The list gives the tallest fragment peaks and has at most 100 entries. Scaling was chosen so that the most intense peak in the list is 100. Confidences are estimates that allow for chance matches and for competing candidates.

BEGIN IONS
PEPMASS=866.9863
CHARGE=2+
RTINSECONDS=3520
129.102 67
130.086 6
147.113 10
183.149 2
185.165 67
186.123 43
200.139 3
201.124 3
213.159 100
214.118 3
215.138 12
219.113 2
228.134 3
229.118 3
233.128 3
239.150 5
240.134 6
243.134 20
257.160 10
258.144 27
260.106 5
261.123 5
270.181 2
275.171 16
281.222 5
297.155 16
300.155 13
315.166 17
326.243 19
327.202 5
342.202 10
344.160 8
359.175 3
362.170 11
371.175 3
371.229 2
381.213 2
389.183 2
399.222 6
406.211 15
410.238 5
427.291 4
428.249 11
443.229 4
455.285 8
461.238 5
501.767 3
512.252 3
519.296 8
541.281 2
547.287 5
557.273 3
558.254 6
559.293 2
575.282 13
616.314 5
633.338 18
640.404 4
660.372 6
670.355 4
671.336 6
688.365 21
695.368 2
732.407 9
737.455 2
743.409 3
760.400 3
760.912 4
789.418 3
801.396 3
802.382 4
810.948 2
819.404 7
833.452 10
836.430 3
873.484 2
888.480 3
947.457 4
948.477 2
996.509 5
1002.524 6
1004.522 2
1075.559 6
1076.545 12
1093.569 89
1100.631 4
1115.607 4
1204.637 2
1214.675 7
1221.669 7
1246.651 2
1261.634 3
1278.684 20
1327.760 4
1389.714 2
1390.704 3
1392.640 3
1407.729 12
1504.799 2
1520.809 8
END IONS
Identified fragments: y1 +K = 147.113, y2 +Q = 275.171, y3 +M = 406.211, y4 +L = 519.296, y5 +N = 633.338, y6 +V = 732.407, y7 +T = 833.452, y8 +Y = 996.509, y9 +P = 1093.569, y9²⁺ = 547.287, y10 +K = 1221.669, y11 +G = 1278.684, y12 +E = 1407.729, y13 +I = 1520.809, y13²⁺ = 760.912, b2 +IV = 213.159, b3 +I = 326.243, b4 +E = 455.285, b6 +GK = 640.404, b7 +P = 737.455, b10 +YTV = 1100.631, b11 +N = 1214.675, b12 +L = 1327.760, y1-H2O = 129.102, y1-NH3 = 130.086, y2-H2O = 257.160, y2-NH3 = 258.144, y3-NH3 = 389.183, y5-NH3 = 616.314, y9-H2O = 1075.559, y9-NH3 = 1076.545, y10-NH3 = 1204.637, y12-H2O = 1389.714, y12-NH3 = 1390.704, y12-H2O²⁺ = 695.368, a2 = 185.165, a4 = 427.291, GK internal = 186.123, NL-CO internal = 200.139, TV internal = 201.124, VN internal = 214.118, IE-CO internal = 215.138, NL internal = 228.134, PY-CO internal = 233.128, IE internal = 243.134, MQ internal = 260.106, PY internal = 261.123, EGK-H2O internal = 297.155, IEG internal = 300.155, EGK internal = 315.166, VNL internal = 327.202, VIE internal = 342.202, PYT-H2O internal = 344.160, NLM internal = 359.175, PYT internal = 362.170, VIEG internal = 399.222, IEGK internal = 428.249, PYTV internal = 461.238, PYTVN internal = 575.282, PYTVNL internal = 688.365
Candidates:
  IVIEGKPYTVNLMQK [0.99]
Molecular formula: C79H133N19O22S | Calculated mass: 1731.9593 Da | Mass error: -0.7 ppm | Share of listed intensity explained: 86% | Bond coverage: 13 of 14 | Precursor neutral mass: 1731.958 Da | Order taken from the database: I1-V2

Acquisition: The sample was obtained from Homo sapiens. The sample: clinical group: histologically normal; time: adult; material: testis; extract: basic reversed-phase peptide fractionation; method: basic reversed-phase fractionation, LTQ Orbitrap Elite; fraction: 22. The protease used was trypsin. Fragmentation technique: HCD.